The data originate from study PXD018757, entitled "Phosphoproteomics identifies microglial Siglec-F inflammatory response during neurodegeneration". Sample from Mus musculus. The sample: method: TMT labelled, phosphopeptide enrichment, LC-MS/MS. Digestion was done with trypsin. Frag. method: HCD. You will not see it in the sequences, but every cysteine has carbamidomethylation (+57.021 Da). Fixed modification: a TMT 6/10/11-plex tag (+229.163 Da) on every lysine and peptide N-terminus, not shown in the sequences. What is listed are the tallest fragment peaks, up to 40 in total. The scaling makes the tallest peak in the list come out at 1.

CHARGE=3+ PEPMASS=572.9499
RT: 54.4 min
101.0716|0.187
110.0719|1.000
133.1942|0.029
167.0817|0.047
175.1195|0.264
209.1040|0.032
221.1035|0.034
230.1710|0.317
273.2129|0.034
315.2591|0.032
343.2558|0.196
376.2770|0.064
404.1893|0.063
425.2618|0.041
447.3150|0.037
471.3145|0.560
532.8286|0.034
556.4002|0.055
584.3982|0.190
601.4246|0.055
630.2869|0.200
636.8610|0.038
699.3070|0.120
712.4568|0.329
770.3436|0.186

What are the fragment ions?
mz,ion
101.0716,imm(Q)
110.0719,imm(H)
175.1195,y1+
209.1040,int HA
230.1710,intact tag
315.2591,a1+
343.2558,b1+
404.1893,y3+
425.2618,b5++
471.3145,b2+
556.4002,a3+
584.3982,b3+
630.2869,y5+
699.3070,y6-H3PO4+
712.4568,b4+
770.3436,y7-H3PO4+

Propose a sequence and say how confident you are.
  IQIQHAS[+79.9663]PENDR (high)

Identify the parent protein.
Regulating synaptic membrane exocytosis protein 1 (Rims1, Q99NE5), residues 921 to 932.

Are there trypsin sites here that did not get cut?
There are none.

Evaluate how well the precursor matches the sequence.
Compared with the calculated m/z (572.9471), the error amounts to +4.9 ppm.

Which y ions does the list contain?
y1, y3 and y5.